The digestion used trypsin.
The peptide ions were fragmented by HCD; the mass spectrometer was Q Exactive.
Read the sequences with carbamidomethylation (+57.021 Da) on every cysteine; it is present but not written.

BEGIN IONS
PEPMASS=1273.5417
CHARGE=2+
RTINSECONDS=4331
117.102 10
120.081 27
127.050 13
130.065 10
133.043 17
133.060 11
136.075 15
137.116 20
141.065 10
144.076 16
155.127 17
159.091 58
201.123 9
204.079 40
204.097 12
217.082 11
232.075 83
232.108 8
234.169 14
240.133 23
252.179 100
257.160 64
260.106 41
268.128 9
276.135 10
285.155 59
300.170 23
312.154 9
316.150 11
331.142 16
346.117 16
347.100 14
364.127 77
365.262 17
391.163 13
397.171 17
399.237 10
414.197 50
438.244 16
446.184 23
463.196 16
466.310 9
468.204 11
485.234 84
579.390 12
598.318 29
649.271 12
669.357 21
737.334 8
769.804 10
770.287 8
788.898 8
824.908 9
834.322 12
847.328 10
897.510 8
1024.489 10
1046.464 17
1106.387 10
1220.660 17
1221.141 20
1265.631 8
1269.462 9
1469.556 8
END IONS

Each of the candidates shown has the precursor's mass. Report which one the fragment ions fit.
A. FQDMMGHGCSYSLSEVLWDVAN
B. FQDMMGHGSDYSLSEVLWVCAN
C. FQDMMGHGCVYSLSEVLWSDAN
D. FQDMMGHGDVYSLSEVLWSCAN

It's B: FQDMMGHGSDYSLSEVLWVCAN. Matched fragment ions of the b and y series: 5 for A, 11 for B, 5 for C and 6 for D.

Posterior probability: 0.99
Peak identities: y1 (133.06), y2 (204.10), y3 (364.13), y4 (463.20), y5 (649.27), b2 (276.14), b3 (391.16), b7 (847.33), b10 (1106.39), b11 (1269.46), b13 (1469.56), y3-H2O (346.12), y3-NH3 (347.10), b14-H2O^2+ (769.80), b14-NH3^2+ (770.29), b15-H2O^2+ (834.32), internal-SEV (316.15), internal-VCA (331.14), internal-VLW (399.24), internal-WVC (446.18), Imm-F (120.08), Imm-C(cam) (133.04), Imm-Y (136.08), Imm-W (159.09)